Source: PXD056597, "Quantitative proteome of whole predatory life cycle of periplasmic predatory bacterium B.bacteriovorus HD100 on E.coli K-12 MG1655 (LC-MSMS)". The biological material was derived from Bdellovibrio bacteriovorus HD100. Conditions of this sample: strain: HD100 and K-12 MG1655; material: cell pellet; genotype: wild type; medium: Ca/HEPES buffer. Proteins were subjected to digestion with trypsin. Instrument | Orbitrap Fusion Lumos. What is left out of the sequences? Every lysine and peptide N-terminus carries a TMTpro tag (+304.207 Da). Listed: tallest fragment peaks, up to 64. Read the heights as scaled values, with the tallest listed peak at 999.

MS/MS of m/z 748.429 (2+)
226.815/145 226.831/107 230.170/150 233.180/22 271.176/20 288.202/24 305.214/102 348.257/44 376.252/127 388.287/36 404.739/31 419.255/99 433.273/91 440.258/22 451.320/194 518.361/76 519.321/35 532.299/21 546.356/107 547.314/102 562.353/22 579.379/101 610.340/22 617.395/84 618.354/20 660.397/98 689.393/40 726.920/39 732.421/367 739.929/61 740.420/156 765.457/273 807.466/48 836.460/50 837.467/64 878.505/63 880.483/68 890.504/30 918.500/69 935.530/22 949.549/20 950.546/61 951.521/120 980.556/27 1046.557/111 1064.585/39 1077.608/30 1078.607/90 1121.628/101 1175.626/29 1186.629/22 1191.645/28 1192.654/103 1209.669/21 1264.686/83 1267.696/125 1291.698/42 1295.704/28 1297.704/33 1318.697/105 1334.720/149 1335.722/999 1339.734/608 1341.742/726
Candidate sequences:
#1 NQLFATTQIR (very likely, 90%)
Modified residues: only the fixed ones; Explained intensity: 11%; Protein: Uncharacterized protein (Bd1260, Q6MNJ3); Protein positions: 141-150; Stretches of unproven order: T6-Q8, I9-R10
Explained peaks: 271.176 [y2-NH3], 288.202 [y2], 305.214 [whole tag], 419.255 [b1], 519.321 [a2], 547.314 [b2], 618.354 [y5], 660.397 [b3], 689.393 [y6], 807.466 [b4], 836.460 [y7], 878.505 [b5], 949.549 [y8], 1077.608 [y9]